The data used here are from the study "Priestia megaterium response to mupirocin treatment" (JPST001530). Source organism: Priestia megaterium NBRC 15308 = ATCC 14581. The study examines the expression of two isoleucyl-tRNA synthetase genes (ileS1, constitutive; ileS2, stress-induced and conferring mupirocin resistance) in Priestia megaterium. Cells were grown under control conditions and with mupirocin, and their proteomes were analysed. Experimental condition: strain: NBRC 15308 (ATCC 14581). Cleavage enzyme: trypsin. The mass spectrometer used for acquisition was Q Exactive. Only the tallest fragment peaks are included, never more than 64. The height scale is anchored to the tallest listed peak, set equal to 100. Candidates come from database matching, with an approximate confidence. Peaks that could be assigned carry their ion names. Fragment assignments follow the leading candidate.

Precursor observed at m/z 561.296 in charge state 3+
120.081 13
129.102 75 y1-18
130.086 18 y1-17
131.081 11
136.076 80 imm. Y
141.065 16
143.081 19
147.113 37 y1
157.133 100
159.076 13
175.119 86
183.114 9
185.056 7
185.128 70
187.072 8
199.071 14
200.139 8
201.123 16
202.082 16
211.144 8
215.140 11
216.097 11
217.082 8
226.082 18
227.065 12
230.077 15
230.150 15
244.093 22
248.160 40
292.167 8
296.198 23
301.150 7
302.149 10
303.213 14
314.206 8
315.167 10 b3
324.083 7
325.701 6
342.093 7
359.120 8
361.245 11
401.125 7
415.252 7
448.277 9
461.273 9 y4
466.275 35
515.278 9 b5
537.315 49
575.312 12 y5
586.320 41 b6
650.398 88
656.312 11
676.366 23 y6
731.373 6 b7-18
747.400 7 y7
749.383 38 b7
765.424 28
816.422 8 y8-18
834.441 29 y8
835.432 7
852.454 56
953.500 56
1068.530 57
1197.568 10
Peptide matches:
* KGETVAYVSATNSNLK (almost certain, 99%)
Chemical formula: C72H120N20O26 | Monoisotopic mass: 1680.8683 Da | Explained intensity: 27% | Protein: serine-type D-Ala-D-Ala carboxypeptidase (dacA, A0A0B6AVQ6) | Taxon: Priestia megaterium